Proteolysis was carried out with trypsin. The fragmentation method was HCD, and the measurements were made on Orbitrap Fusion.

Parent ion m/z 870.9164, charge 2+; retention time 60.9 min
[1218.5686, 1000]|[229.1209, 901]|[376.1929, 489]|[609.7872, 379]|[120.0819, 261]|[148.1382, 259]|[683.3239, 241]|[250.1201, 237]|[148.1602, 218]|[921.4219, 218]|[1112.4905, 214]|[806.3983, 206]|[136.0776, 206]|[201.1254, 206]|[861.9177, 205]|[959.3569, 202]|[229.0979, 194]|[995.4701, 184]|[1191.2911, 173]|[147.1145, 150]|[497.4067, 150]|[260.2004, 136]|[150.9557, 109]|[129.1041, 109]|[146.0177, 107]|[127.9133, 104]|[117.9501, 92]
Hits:
1. VEFFPAEDENSTDIK [near certain, 99%]
Mass error: +16.8 ppm
Explained peaks:
120.08 → imm F
129.10 → y1-H2O
147.11 → y1
201.13 → a2
229.12 → b2
260.20 → y2
376.19 → b3
609.79 → y11^2
683.32 → y12^2
806.40 → y7
861.92 → p-H2O^2
921.42 → y8
1218.57 → y11